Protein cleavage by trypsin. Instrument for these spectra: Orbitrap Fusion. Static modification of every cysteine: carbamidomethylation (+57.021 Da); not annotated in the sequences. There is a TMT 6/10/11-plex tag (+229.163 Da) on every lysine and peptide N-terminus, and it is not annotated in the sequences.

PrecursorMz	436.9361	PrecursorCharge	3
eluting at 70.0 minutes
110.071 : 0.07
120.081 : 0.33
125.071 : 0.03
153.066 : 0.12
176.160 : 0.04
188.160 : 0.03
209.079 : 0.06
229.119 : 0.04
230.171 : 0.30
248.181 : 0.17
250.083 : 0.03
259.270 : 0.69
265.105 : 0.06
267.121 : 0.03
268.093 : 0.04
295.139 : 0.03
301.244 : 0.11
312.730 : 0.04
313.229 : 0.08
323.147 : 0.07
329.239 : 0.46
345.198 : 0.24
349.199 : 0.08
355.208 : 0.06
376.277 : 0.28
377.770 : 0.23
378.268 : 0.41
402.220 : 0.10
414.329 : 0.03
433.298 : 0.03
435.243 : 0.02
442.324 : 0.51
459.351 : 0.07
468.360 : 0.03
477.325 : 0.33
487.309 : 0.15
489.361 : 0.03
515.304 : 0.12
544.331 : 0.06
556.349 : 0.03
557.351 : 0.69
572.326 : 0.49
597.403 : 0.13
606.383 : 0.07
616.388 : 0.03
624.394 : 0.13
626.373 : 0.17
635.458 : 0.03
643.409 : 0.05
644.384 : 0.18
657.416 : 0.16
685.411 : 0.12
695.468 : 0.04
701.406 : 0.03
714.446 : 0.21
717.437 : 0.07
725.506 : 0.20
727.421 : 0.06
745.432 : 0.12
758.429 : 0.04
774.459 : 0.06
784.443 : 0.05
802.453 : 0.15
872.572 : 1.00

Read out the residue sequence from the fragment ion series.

Charge 3+ and m/z 436.9361 put the neutral mass of the precursor at 1307.786 Da.

The y-ion series, read from the C-terminus, with a start of 19.018 (water plus a proton):
y1 376.277: +357.259 = K(+229.16)
y2 477.325: +101.048 = T
y3 624.394: +147.069 = F
Last y -> MH+ (whole peptide): 684.40 = unidentified residues

From the N-terminus, the b series, with one proton (1.007) as its origin:
b1 345.198: +344.191 = a mass that would fit D, after taking off the terminal +229.16
b2 402.220: +57.022 = G
b3 515.304: +113.084 = L/I
b4 572.326: +57.022 = G
b5 685.411: +113.085 = L/I
Between the last b ion and the whole peptide (MH+ - H2O): 605.37 = unidentified residues

Combined: [gap 344.191]GLGLFTK. These steps give only the mass of each gap. Leu and Ile weigh the same, so both are written L.

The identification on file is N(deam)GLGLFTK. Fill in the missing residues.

(tmt)-N(deam) weighs 344.190, for the gap of 344.191.
Calculated mass 1307.785 Da; observed 1307.786 Da.

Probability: 99%
Matched peaks: b(4) (572.33) | Imm-F (120.08) | y(2) (477.33) | cleaved tag (230.17) | y(1) (376.28) | b(1) (345.20) | a(5) (657.42) | a(3) (487.31) | y(3) (624.39) | b(5) (685.41) | b(3) (515.30) | b(2) (402.22) | y(3)-H2O (606.38) | a(4) (544.33)